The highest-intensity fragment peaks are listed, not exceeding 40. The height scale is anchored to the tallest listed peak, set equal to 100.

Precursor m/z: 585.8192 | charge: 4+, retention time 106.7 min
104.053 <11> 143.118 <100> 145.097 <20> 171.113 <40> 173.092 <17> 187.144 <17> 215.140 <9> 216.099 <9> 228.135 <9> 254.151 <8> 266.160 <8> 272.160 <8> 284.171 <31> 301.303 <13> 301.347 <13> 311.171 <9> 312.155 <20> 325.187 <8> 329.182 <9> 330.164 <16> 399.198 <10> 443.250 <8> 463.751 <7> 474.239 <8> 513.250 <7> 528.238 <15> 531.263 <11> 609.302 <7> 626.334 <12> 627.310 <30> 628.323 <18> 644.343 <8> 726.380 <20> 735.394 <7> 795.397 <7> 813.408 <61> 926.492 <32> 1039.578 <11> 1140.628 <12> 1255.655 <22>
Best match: AVTAMGILNTIDTLLSVVEDHK (prob. 99%)
Molecular formula: C102H174N26O34S
Calculated mass: 2339.2406 Da
Intensity explained: 96%
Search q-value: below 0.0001
Protein: Importin-7 (Ipo7, Q9EPL8)
Observed mass: 2339.248 Da
Order taken from the database: A1-V2, A4-M5, L8-N9, T10-I11, H21-K22
Ion assignments: y2+ (284.171) | y3+ (399.198) | y4+ (528.238) | y5+ (627.310) | y6+ (726.380) | y7+ (813.408) | y8+ (926.492) | y8++ (463.751) | y9+ (1039.578) | y10+ (1140.628) | y11+ (1255.655) | y11++ (628.323) | y13++ (735.394) | b2+ (171.113) | b3+ (272.160) | b5+ (474.239) | b6+ (531.263) | b7+ (644.343) | y2-H2O+ (266.160) | y5-H2O+ (609.302) | y7-H2O+ (795.397) | b3-H2O+ (254.151) | b4-H2O+ (325.187) | b6-H2O+ (513.250) | b7-H2O+ (626.334) | a2+ (143.118) | TA-CO internal (145.097) | TA internal (173.092) | TI-CO internal (187.144) | TI internal (215.140) | NT internal (216.099) | LN internal (228.135) | LNT-H2O internal (311.171) | TID-H2O internal (312.155) | LNT internal (329.182) | TID internal (330.164) | IDTL internal (443.250) | imm. M (104.053)

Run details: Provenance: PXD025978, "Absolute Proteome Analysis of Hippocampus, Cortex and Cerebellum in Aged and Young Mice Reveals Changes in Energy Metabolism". The sample derives from Mus musculus. Recorded for this sample: strain: C57BL/10J; extract: SDS lysate, MED FASP LysC and trypsin digest. Cleaved with trypsin. The instrument in this experiment was Q Exactive HF; ions were fragmented by HCD.